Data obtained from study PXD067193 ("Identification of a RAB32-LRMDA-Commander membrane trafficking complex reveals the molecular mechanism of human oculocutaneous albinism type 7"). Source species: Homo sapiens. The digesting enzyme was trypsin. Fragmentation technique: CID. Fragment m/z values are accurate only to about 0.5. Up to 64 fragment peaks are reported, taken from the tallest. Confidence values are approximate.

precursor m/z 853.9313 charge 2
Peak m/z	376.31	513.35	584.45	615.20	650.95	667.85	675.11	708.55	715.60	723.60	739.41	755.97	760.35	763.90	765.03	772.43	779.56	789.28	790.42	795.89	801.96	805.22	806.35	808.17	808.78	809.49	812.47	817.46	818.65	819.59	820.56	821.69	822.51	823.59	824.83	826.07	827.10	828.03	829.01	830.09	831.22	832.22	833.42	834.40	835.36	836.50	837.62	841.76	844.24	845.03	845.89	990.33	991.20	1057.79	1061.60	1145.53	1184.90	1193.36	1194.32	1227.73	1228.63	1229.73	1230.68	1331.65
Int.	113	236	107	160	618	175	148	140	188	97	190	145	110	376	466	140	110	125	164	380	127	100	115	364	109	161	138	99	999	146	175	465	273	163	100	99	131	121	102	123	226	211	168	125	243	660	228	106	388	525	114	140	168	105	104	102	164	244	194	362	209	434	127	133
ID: YQDAPAAQFMAHK(tmt) - high
Modifications: a TMT 6/10/11-plex tag on K13
Elemental formula: C74[13C]4H116N19[15N]O21S
Precursor error: +1.8 ppm
Cleavages seen: 9 of 12
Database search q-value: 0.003
Protein match: Kelch-like ECH-associated protein 1 (KEAP1, Q14145)
Taxon: Homo sapiens
Neutral mass: 1705.848 Da
Order not shown by the fragments: P5-A6, A7-F9
Peak labels: 376.31 y1; 513.35 y2; 584.45 y3; 650.95 y10++; 708.55 y11++; 715.60 y4; 772.43 y12++; 845.03 p-H2O++; 1061.60 y7; 1229.73 y9; 1230.68 y9 iso1; 1331.65 b12